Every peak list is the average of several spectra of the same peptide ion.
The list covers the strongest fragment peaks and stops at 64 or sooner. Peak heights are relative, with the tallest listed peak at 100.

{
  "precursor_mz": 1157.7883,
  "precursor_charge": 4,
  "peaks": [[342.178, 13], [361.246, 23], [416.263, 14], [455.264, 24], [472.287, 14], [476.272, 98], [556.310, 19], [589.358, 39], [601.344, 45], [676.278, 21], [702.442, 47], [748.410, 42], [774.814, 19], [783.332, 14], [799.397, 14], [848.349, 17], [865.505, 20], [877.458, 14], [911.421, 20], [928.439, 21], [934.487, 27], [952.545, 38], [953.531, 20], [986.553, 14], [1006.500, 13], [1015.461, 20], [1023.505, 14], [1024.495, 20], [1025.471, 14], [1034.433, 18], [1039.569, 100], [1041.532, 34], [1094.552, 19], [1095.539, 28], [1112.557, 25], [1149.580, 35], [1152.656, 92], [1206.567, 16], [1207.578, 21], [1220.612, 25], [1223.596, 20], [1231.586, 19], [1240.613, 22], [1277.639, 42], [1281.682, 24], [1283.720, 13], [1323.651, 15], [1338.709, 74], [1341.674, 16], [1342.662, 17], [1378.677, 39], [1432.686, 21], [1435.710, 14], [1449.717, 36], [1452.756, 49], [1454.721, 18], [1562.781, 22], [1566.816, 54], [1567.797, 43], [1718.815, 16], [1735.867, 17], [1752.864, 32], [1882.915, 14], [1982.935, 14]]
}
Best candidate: PEHSNPLEC[Carbamidomethyl]DTLC[Carbamidomethyl]FM[Oxidation]GTTVVSGTAQAM[Oxidation]VIATGANTWFGQLAGR, 60%
Explained peaks: y4 = 416.263; y6 = 601.344; y7 = 748.410; y8 = 934.487; y10 = 1149.580; y11 = 1220.612; y12 = 1277.639; y13 = 1378.677; y14 = 1449.717; y15 = 1562.781; y14-NH3 = 1432.686

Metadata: The specimen is from Escherichia coli. Fragment ions were generated by HCD.